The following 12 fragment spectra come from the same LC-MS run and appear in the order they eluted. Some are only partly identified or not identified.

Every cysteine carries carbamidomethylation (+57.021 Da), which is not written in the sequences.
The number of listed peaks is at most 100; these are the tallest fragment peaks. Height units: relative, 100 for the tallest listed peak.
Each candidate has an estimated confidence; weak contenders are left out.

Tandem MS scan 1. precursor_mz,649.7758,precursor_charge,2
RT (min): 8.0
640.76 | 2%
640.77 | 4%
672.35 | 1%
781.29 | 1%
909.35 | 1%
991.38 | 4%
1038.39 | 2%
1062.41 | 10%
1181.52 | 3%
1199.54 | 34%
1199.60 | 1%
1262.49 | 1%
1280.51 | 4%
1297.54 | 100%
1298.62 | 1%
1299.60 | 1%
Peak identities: y7 (991.38) | y8 +A (1062.41) | b6 (781.29) | b7 +Q (909.35) | b8 +E (1038.39) | precursor-H2O²⁺ (640.77)
Ranked matches:
- HVATEY(+79.97)QENK (confidence 85%)
Mods: phosphorylation on Y6
Chemical formula: C52H80N15O22P
From protein: Chromosome-associated kinesin KIF4A (KIF4A, O95239)
Residues whose order the peaks leave open: H1-V2, T4-Y6, N9-K10

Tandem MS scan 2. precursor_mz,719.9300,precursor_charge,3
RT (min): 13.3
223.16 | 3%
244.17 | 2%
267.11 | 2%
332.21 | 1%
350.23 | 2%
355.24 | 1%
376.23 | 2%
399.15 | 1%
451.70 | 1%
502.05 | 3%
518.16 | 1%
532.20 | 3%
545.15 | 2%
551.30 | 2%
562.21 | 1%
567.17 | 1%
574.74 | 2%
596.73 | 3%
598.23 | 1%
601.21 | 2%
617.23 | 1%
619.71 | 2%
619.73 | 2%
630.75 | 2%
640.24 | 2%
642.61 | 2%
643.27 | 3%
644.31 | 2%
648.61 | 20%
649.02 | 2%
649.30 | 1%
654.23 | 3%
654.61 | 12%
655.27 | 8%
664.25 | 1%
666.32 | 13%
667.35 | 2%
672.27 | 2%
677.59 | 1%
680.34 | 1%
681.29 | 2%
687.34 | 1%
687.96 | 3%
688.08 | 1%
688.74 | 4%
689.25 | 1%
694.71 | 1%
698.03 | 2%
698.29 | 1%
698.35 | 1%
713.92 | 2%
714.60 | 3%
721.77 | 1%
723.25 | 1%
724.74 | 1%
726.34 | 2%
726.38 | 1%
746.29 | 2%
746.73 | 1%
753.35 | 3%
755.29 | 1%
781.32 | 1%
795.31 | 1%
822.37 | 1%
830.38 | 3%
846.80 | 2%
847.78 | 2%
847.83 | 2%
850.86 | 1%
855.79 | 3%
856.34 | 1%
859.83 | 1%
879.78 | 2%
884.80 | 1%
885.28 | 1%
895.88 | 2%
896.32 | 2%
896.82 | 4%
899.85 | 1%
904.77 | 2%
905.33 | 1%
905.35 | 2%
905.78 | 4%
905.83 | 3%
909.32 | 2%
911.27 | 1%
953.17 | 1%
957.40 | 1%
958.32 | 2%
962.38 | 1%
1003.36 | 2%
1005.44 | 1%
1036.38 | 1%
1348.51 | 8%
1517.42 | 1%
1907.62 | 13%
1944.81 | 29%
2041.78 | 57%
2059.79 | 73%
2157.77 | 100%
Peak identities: y6 (726.34) | y9²⁺ +S(+79.97)DD (562.21) | y10²⁺ +D (619.71) | y12²⁺ +SS(+79.97) (746.73) | y15²⁺ +SND (904.77) | y16 +V (1907.62) | b5 (551.30) | b6 +D (666.32) | b7 +S (753.35) | y11-H3PO4²⁺ (654.23) | y11-NH3²⁺ (694.71) | y15-H3PO4²⁺ (855.79) | y16-H3PO4²⁺ (905.33) | b3-H2O (332.21) | b6-NH3 (649.30) | b8-H3PO4 (822.37) | a2 (223.16) | precursor-H2O³⁺ (713.92) | precursor (2157.77)
Ranked matches:
- HIVSNDSS(+79.97)DS(+79.97)DDESHEPK (confidence 80%)
- HIVSNDSS(+79.97)DSDDES(+79.97)HEPK (confidence 5%)
Same sequence; the site is what is uncertain.
From protein: Cytosolic phospholipase A2 (PLA2G4A, P47712)

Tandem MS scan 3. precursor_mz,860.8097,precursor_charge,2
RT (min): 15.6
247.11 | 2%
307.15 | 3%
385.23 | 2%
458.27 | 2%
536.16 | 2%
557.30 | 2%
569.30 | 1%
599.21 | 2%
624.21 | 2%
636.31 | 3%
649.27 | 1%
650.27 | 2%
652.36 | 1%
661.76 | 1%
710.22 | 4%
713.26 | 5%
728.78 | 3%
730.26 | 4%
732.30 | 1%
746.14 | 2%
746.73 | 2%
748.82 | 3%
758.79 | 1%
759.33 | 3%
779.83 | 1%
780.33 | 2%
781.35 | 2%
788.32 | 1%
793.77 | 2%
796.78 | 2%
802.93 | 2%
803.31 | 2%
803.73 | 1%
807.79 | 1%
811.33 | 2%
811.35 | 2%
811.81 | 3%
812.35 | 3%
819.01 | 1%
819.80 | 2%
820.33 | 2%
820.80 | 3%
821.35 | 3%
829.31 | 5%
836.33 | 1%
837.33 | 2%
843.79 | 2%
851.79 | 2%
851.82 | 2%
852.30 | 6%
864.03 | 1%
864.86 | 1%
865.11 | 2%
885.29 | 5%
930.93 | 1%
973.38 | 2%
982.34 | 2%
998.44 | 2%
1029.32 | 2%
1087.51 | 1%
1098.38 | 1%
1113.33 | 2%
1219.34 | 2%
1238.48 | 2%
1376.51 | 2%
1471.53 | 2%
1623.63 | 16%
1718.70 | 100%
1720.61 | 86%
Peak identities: y7 (836.33) | y8 +H (973.38) | b5 (536.16) | b8 +PDH (885.29) | b9 +P (982.34) | b13²⁺ (730.26) | y12-H2O (1471.53) | precursor-NH3²⁺ (852.30) | precursor (1720.61)
Ranked matches:
- GSSHS(+79.97)PDHPGCLM(+15.99)EN (confidence 80%)
- GSS(+79.97)HSPDHPGCLM(+15.99)EN (confidence 5%)
Same sequence; the site is what is uncertain.
From protein: Snurportin-1 (SNUPN, O95149)

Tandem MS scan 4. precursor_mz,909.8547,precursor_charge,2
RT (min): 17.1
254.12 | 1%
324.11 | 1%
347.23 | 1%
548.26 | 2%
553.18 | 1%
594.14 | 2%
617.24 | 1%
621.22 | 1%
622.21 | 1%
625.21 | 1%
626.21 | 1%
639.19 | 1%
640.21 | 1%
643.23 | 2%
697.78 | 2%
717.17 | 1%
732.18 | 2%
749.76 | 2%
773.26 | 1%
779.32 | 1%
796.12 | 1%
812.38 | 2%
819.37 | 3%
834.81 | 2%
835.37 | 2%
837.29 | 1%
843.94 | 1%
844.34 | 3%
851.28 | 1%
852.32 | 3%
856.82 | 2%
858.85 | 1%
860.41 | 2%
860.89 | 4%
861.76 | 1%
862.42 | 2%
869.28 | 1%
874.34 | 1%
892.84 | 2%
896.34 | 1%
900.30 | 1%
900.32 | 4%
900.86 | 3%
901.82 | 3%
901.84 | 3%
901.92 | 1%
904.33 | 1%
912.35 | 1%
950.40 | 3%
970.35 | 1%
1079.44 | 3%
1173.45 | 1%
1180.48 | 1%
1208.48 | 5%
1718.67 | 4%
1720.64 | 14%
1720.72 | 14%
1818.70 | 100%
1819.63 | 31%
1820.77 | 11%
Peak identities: y4 (548.26) | y7 +PSS (819.37) | y10 +PPS(+79.97) (1180.48) | b5-H2O (621.22) | b5-NH3 (622.21) | b11-H3PO4 (1173.45) | b13-H2O²⁺ (749.76) | precursor-H2O²⁺ (900.86) | precursor (1818.70)
Ranked matches:
- RNS(+79.97)NSPPS(+79.97)PSSMNQR (confidence 30%)
- RNSNS(+79.97)PPS(+79.97)PSSMNQR (confidence 25%)
Same sequence; the site is what is uncertain.

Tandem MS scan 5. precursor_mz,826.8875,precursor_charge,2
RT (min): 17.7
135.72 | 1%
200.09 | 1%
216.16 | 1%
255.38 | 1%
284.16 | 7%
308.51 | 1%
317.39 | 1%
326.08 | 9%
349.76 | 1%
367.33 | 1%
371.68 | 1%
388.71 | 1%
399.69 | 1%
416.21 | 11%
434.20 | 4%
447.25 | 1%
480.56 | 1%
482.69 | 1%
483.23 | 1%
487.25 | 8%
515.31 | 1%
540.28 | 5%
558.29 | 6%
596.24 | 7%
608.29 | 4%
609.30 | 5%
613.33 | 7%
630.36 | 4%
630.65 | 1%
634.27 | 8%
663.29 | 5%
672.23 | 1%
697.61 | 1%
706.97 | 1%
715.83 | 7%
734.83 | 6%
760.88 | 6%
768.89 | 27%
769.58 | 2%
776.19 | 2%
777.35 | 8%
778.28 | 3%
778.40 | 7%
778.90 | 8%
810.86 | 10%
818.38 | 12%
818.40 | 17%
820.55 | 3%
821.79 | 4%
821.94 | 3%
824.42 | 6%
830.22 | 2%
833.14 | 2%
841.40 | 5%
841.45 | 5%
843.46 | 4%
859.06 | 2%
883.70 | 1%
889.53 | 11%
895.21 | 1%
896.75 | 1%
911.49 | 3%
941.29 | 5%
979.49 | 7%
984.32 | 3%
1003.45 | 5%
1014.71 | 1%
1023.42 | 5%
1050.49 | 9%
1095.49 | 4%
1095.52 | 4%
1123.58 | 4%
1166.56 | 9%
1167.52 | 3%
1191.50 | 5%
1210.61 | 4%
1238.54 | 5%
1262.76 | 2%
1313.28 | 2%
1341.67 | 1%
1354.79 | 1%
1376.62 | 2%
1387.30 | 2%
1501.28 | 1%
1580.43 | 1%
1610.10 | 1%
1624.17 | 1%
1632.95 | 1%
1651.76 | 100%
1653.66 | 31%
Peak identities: y6 (630.36) | y8 +PN (841.45) | y10 +SS(+79.97) (1095.49) | y15²⁺ (734.83) | b5 (416.21) | b6 +A (487.25) | b7 +A (558.29) | b11 (1023.42) | y6-NH3 (613.33) | y8-NH3 (824.42) | b7-H2O (540.28) | b14-H3PO4 (1167.52) | precursor-NH3²⁺ (818.38)
Ranked matches:
- LAGSSAASS(+79.97)PNGQGLQK (confidence 65%)
- LAGSSAAS(+79.97)SPNGQGLQK (confidence 20%)
Same sequence; the site is what is uncertain.
From protein: Zinc finger protein 423 (ZNF423, Q2M1K9)

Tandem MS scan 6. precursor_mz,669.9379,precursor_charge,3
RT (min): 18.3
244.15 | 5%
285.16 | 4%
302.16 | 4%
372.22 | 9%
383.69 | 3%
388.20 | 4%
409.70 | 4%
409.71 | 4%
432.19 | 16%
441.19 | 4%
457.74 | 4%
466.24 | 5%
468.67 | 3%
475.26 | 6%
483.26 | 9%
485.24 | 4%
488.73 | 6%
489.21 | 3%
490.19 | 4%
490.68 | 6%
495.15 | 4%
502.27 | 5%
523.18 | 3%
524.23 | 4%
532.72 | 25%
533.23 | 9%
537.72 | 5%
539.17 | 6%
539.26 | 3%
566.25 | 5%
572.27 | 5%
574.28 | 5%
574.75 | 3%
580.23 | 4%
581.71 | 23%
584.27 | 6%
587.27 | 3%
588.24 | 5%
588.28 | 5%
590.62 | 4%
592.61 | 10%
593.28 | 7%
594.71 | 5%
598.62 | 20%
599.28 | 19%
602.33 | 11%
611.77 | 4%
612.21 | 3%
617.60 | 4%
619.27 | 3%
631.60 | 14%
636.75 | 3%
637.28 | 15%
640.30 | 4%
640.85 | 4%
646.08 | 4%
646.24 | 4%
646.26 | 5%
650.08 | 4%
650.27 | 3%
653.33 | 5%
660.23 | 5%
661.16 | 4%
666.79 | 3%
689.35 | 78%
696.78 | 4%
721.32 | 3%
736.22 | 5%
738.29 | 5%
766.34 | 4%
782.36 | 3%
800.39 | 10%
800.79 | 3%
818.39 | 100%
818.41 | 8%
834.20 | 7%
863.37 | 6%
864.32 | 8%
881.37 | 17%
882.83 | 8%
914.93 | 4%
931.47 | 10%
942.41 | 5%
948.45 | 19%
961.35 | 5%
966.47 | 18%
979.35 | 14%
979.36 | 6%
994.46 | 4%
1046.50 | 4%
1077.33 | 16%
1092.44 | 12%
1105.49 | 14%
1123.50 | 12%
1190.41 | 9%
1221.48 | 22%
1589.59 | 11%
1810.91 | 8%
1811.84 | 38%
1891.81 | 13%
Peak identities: y3 +PQK (372.22) | y6 +STE (689.35) | y7 +E (818.39) | y7²⁺ (409.70) | y8 +I (931.47) | y8²⁺ (466.24) | y9 +D (1046.50) | y15²⁺ (882.83) | b6 (738.29) | b9 +GS(+79.97)D (1077.33) | b9²⁺ (539.17) | b10 +I (1190.41) | b11²⁺ +E (660.23) | y4-H2O (483.26) | y7-H2O (800.39) | b6-H3PO4 (640.30) | b8-H3PO4 (864.32) | b9-H3PO4 (979.35) | b10-H3PO4 (1092.44) | b11-H3PO4 (1221.48) | precursor-H3PO4³⁺ (637.28) | internal-PTS(+79.97)E (495.15)
Ranked matches:
- SRPTS(+79.97)EGS(+79.97)DIESTEPQK (confidence 35%)
- SRPT(+79.97)SEGS(+79.97)DIESTEPQK (confidence 30%)
- S(+79.97)RPTSEGS(+79.97)DIESTEPQK (confidence 15%)
Same sequence; the site is what is uncertain.

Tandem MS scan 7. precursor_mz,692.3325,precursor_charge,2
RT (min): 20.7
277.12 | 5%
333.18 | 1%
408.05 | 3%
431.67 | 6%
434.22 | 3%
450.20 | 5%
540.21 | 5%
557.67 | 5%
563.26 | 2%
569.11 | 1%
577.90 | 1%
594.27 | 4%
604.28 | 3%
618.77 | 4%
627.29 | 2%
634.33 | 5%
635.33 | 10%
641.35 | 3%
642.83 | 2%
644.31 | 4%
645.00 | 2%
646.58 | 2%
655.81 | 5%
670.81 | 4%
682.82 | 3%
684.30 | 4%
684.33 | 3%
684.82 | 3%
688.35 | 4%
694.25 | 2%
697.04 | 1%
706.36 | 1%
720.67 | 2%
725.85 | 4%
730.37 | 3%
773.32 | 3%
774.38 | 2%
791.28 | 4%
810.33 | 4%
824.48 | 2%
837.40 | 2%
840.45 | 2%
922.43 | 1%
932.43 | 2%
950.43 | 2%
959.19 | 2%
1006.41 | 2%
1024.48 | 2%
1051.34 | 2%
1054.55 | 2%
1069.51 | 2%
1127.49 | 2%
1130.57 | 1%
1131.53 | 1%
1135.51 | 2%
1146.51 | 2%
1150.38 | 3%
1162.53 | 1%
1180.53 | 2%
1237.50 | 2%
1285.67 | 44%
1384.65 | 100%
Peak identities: y3 +EGK (333.18) | y4 +T (434.22) | b8 (950.43) | b10 +TE (1180.53) | b8-H2O (932.43) | b10-H2O (1162.53) | a8 (922.43)
Ranked matches:
- RPSSS(+79.97)EIITEGK (confidence 40%)
- RPSS(+79.97)SEIITEGK (confidence 25%)
- RPS(+79.97)SSEIITEGK (confidence 20%)
Same sequence; the site is what is uncertain.
From protein: Sentrin-specific protease 7 (SENP7, Q9BQF6)

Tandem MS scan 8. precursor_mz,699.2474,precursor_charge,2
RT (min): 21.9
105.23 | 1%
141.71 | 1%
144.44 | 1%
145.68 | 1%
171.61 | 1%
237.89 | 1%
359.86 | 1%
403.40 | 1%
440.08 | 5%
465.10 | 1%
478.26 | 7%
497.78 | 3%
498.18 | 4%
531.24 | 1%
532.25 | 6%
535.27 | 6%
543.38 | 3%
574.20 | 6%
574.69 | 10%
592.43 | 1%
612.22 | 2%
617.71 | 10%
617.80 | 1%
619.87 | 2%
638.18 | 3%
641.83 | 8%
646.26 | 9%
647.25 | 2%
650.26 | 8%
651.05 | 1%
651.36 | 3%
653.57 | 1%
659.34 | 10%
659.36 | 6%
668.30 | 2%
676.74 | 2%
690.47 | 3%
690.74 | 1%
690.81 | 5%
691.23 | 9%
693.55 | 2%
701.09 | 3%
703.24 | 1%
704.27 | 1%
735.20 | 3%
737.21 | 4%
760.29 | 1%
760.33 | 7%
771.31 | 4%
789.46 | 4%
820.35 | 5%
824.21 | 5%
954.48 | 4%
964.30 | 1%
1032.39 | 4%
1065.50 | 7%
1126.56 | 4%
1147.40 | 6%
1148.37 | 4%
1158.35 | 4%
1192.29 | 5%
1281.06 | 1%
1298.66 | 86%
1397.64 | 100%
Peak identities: y3 +Y(+79.97)LR (531.24) | y4 +D (646.26) | y5 +N (760.29) | y8 +GSY(+79.97) (1147.40) | y8²⁺ (574.20) | y9²⁺ +S (617.71) | b5 (638.18) | b6-NH3 (735.20) | precursor-H3PO4²⁺ (650.26) | precursor-NH3²⁺ (690.74)
Ranked matches:
- YSGSY(+79.97)NDY(+79.97)LR (confidence 70%)
- YSGS(+79.97)YNDY(+79.97)LR (confidence 20%)
Same sequence; the site is what is uncertain.
From protein: RNA-binding protein 14 (RBM14, Q96PK6)

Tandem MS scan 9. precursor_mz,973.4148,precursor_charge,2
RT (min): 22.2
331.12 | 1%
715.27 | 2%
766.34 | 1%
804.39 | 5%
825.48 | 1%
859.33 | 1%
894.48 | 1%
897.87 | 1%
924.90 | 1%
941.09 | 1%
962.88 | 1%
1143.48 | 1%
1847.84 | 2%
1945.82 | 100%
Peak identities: precursor (1945.82)
Ranked matches:
- YRPY(+79.97)DGAASAYAQNYR (confidence 20%)
- YRPYDGAAS(+79.97)AYAQNYR (confidence 15%)
- YRPYDGAASAY(+79.97)AQNYR (confidence 15%)
- YRPYDGAASAYAQNY(+79.97)R (confidence 10%)
Same sequence; the site is what is uncertain.

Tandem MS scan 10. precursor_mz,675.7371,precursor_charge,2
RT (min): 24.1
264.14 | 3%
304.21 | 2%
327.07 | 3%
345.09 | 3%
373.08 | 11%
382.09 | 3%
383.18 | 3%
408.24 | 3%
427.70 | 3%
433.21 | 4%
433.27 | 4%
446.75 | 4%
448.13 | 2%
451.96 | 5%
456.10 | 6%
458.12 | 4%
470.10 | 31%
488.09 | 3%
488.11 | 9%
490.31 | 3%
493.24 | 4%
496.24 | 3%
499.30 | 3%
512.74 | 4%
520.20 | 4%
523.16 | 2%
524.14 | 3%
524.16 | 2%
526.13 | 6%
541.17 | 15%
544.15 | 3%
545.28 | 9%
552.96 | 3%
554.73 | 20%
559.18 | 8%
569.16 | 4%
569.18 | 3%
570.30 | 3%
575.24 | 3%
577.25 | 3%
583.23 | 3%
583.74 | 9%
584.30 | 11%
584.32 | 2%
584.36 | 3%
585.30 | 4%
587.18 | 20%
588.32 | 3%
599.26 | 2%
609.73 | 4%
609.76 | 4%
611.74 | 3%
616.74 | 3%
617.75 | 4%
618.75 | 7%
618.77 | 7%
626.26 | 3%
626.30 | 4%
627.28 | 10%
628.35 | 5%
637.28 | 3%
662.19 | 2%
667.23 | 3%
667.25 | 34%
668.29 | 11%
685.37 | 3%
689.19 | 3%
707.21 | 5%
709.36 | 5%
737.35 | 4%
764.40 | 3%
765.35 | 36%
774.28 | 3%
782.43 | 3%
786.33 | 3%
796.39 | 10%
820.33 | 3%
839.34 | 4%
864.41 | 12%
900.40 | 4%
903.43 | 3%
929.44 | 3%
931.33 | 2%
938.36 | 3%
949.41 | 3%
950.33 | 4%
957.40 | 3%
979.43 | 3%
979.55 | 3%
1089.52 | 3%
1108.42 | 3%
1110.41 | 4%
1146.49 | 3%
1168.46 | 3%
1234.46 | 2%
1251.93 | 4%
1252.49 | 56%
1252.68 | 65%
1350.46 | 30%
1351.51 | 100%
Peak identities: y3 +EER (433.21) | y5 +YL (709.36) | y6 +S (796.39) | y8-H3PO4 (1108.42) | y8-H3PO4²⁺ (554.73) | y9-H3PO4²⁺ (583.23) | b5-H3PO4 (544.15) | b6-H3PO4 (707.21) | precursor-NH3²⁺ (667.23) | precursor (1350.46)
Ranked matches:
- SGS(+79.97)Y(+79.97)SYLEER (confidence 50%)
- SGSY(+79.97)S(+79.97)YLEER (confidence 15%)
- SGS(+79.97)YS(+79.97)YLEER (confidence 15%)
Same sequence; the site is what is uncertain.
From protein: Protein phosphatase 1 regulatory subunit 12A (PPP1R12A, O14974)

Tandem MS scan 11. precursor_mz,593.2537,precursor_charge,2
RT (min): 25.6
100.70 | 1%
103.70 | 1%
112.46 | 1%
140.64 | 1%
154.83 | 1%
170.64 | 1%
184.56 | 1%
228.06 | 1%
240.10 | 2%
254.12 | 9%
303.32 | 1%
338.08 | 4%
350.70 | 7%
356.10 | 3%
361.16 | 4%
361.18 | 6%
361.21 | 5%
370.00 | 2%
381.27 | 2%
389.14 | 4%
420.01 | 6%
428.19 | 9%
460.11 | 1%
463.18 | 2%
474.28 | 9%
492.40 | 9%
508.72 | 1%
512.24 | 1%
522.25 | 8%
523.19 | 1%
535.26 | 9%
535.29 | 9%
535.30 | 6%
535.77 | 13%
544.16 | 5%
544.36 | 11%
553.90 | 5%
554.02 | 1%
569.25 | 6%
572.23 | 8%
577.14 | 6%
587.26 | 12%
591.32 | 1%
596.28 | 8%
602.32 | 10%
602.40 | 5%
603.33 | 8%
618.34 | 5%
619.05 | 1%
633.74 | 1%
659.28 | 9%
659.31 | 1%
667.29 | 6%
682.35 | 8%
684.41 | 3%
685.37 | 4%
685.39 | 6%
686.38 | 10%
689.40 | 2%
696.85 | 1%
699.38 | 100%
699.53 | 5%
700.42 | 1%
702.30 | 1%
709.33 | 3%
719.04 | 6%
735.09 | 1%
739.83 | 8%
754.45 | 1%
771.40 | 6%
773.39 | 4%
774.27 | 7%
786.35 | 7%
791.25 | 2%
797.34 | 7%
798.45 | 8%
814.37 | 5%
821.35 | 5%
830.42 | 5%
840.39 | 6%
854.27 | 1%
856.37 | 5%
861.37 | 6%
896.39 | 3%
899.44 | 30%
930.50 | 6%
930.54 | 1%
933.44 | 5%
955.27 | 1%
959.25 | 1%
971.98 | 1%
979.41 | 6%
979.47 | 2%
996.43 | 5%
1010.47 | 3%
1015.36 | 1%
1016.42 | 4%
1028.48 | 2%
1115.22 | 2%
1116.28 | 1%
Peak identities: y3 +GER (361.18) | y5 +QL (602.32) | y6 +P (699.38) | y7 +M (830.42) | y6-NH3 (682.35) | y8-H3PO4 (899.44) | y8-H2O (979.41) | b3-H2O (338.08)
Ranked matches:
- STS(+79.97)MPQLGER (confidence 85%)
- S(+79.97)TSMPQLGER (confidence 10%)
Same sequence; the site is what is uncertain.
Mods: phosphorylation on S3
Chemical formula: C44H77N14O20PS
From protein: Phosphatidylcholine transfer protein (PCTP, Q9UKL6)
Residues whose order the peaks leave open: S1-S3, Q6-L7, G8-R10

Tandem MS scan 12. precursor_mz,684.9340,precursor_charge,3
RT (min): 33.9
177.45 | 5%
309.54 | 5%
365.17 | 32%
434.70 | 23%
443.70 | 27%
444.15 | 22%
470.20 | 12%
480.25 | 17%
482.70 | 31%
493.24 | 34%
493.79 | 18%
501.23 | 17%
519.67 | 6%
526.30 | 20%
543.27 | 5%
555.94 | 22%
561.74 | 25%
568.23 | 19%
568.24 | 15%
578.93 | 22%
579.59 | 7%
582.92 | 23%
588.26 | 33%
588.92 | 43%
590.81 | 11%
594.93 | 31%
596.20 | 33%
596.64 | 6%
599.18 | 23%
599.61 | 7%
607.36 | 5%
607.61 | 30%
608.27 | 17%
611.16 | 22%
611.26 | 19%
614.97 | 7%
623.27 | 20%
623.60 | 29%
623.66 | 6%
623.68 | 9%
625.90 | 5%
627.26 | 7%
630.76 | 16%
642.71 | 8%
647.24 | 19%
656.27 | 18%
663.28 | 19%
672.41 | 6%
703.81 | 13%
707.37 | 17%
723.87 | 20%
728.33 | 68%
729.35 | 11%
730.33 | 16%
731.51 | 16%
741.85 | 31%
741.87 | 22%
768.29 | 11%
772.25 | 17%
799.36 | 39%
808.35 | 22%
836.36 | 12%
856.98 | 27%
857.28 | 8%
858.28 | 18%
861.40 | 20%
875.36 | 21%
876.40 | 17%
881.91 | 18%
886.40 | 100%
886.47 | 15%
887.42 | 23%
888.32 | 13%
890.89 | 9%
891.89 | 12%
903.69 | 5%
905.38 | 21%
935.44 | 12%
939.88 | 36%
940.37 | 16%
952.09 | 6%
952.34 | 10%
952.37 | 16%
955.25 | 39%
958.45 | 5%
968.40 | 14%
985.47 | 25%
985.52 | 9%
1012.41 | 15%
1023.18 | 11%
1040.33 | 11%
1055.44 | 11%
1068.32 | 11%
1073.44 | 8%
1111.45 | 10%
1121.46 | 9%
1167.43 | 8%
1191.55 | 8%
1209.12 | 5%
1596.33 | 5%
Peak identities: y6 (728.33) | y7 +A (799.36) | y8 +S (886.40) | y8²⁺ (443.70) | y9 +V (985.47) | y9²⁺ (493.24) | y16²⁺ (939.88) | b8 (955.25) | b9 +L (1068.32) | b10 +V (1167.43) | y8-H2O²⁺ (434.70) | y14-H3PO4²⁺ (741.85) | y16-H3PO4²⁺ (890.89) | b8-H3PO4 (857.28) | a9 (1040.33)
Ranked matches:
- SSS(+79.97)MSS(+79.97)IDLVSASDDVHR (confidence 25%)
- SSS(+79.97)MS(+79.97)SIDLVSASDDVHR (confidence 25%)
- SSSMS(+79.97)S(+79.97)IDLVSASDDVHR (confidence 15%)
- S(+79.97)SSMS(+79.97)SIDLVSASDDVHR (confidence 10%)
Same sequence; the site is what is uncertain.

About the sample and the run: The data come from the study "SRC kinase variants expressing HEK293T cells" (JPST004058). The sample was taken from Homo sapiens. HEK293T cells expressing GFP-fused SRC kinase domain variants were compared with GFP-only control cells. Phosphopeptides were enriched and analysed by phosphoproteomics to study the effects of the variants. Sample details: strain: HEK293T; material: cell lysate; extract: TiO2 phosphopeptide enrichment. Protein cleavage by trypsin.